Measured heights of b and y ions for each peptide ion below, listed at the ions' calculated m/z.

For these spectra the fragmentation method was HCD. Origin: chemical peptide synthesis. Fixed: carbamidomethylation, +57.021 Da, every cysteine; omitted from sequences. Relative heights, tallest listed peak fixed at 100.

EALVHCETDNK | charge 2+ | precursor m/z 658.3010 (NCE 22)
[147.11, 31] [y1+] / [201.09, 18] [b2+] /
[261.16, 99] [y2+] / [314.17, 49] [b3+] /
[376.18, 5] [y3+] / [413.24, 23] [b4+] /
[452.18, 25] [y7++] / [477.23, 8] [y4+] /
[501.72, 38] [y8++] / [550.30, 30] [b5+] /
[558.26, 35] [y9++] / [593.78, 27] [y10++] /
[606.27, 5] [y5+] / [766.30, 36] [y6+] /
[839.37, 14] [b7+] / [903.36, 100] [y7+] /
[1002.43, 38] [y8+] / [1055.45, 71] [b9+]

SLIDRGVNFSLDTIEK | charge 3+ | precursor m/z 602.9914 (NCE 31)
[147.11, 11] [y1+] / [201.12, 34] [b2+] /
[276.16, 15] [y2+] / [389.24, 5] [y3+] /
[490.29, 17] [y4+] / [501.77, 4] [b9++] /
[605.31, 22] [y5+] / [642.36, 4] [b6+] /
[689.87, 6] [y12++] / [718.40, 27] [y6+] /
[741.43, 13] [b7+] / [747.38, 29] [y13++] /
[803.93, 100] [y14++] / [805.43, 41] [y7+] /
[855.47, 26] [b8+] / [860.47, 3] [y15++] /
[952.50, 10] [y8+] / [1002.54, 6] [b9+] /
[1066.54, 4] [y9+] / [1089.57, 3] [b10+]

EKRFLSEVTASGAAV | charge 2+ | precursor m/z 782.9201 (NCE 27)
[118.09, 3] [y1+] / [189.12, 19] [y2+] /
[260.16, 3] [y3+] / [317.18, 4] [y4+] /
[404.21, 10] [y5+] / [414.25, 3] [b3+] /
[475.25, 4] [y6+] / [495.27, 3] [b8++] /
[545.80, 9] [b9++] / [576.30, 6] [y7+] /
[581.32, 16] [b10++] / [624.83, 15] [b11++] /
[653.34, 41] [b12++] / [674.40, 6] [b5+] /
[675.37, 16] [y8+] / [688.86, 100] [b13++] /
[718.40, 5] [y14++] / [724.38, 90] [b14++] /
[761.43, 3] [b6+] / [890.47, 9] [b7+] /
[989.54, 22] [b8+] / [1090.59, 11] [b9+] /
[1161.63, 22] [b10+] / [1248.66, 9] [b11+] /
[1305.68, 6] [b12+] / [1376.72, 10] [b13+]

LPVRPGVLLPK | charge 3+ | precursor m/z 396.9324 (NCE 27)
[147.11, 5] [y1+] / [211.14, 2] [b2+] /
[244.17, 47] [y2+] / [357.25, 4] [y3+] /
[360.23, 10] [b7++] / [416.77, 9] [b8++] /
[440.29, 4] [y8++] / [470.33, 2] [y4+] /
[489.83, 26] [y9++] / [538.35, 100] [y10++] /
[719.46, 11] [b7+] / [723.48, 1] [y7+] /
[832.54, 27] [b8+]

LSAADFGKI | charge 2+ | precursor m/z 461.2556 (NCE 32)
[132.10, 6] [y1+] / [201.12, 47] [b2+] /
[260.20, 36] [y2+] / [272.16, 4] [b3+] /
[317.22, 49] [y3+] / [404.71, 2] [y8++] /
[458.22, 3] [b5+] / [464.29, 55] [y4+] /
[579.31, 37] [y5+] / [650.35, 43] [y6+] /
[721.39, 81] [y7+] / [790.41, 13] [b8+] /
[808.42, 100] [y8+]

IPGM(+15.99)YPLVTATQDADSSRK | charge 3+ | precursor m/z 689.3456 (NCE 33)
[147.11, 39] [y1+] / [211.14, 31] [b2+] /
[415.20, 12] [b4+] / [477.28, 45] [y4+] /
[504.24, 13] [y9++] / [578.26, 15] [b5+] /
[590.28, 14] [y11++] / [592.30, 21] [y5+] /
[663.34, 60] [y6+] / [675.32, 28] [b6+] /
[744.89, 24] [y14++] / [778.37, 100] [y7+] /
[788.40, 61] [b7+] / [826.42, 30] [y15++] /
[887.47, 31] [b8+] / [906.43, 52] [y8+] /
[928.45, 20] [y17++] / [976.97, 21] [y18++] /
[988.52, 15] [b9+] / [1007.48, 48] [y9+] /
[1078.51, 33] [y10+] / [1179.56, 34] [y11+]

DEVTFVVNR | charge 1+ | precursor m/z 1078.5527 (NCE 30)
[175.12, 49] [y1+] / [245.08, 11] [b2+] /
[289.16, 13] [y2+] / [344.15, 14] [b3+] /
[388.23, 12] [y3+] / [445.19, 21] [b4+] /
[592.26, 27] [b5+] / [691.33, 35] [b6+] /
[735.41, 9] [y6+] / [790.40, 12] [b7+] /
[834.48, 45] [y7+] / [963.53, 100] [y8+]

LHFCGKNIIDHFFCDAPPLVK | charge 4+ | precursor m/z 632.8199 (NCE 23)
[251.15, 40] [b2+] / [553.37, 20] [y5+] /
[597.28, 20] [b14+++] / [635.62, 40] [b15+++] /
[659.30, 20] [b16+++] / [668.33, 40] [b11++] /
[760.04, 100] [y19+++] / [779.89, 20] [y13++]